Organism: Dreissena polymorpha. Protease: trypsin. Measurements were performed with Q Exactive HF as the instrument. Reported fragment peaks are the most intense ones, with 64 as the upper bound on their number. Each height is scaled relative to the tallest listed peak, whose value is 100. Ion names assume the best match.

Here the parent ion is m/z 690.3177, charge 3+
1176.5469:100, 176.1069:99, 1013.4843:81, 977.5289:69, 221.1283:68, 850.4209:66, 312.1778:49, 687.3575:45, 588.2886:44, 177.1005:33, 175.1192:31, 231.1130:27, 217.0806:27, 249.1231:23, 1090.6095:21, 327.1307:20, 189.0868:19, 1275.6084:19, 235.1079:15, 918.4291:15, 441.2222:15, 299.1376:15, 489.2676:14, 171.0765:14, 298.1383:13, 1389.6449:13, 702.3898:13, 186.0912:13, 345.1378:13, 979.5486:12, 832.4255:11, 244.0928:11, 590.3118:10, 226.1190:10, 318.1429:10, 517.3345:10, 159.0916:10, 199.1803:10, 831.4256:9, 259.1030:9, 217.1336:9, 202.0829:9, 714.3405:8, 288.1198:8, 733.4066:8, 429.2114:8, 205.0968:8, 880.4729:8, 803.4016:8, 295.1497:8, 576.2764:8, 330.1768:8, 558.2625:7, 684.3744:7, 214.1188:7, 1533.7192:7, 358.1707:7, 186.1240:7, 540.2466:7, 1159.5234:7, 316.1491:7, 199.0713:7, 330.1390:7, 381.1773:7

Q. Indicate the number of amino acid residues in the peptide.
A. Residues: 17.

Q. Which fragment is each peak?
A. y8 at 1176.5469 | y7 at 1013.4843 | a2 at 221.1283 | y6 at 850.4209 | y2 at 312.1778 | y5 at 687.3575 | y4 at 588.2886 | y1 at 175.1192 | b2-H2O at 231.1130 | internal SE at 217.0806 | b2 at 249.1231 | internal TS at 189.0868 | y9 at 1275.6084 | y3 at 441.2222 | internal TS-H2O at 171.0765 | internal SEAG at 345.1378 | b3-H2O at 318.1429 | internal GSN at 259.1030 | internal SN at 202.0829 | internal SEA at 288.1198 | y2-NH3 at 295.1497 | internal NV at 214.1188 | y12 at 1533.7192 | internal GSNV at 358.1707 | internal NV-CO at 186.1240 | internal NVYY at 540.2466 | y8-NH3 at 1159.5234 | internal SE-H2O at 199.0713 | internal AGSN at 330.1390

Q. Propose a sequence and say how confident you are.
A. FTSEAGSNVYYYVFEHR
Match probability: 0.99

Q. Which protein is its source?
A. Carboxylic ester hydrolase (DPMN_140270, A0A9D4G7A5), residues 451 to 467.

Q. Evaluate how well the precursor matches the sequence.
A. The expected m/z is 690.3182, making the error -0.7 ppm.

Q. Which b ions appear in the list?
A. b2.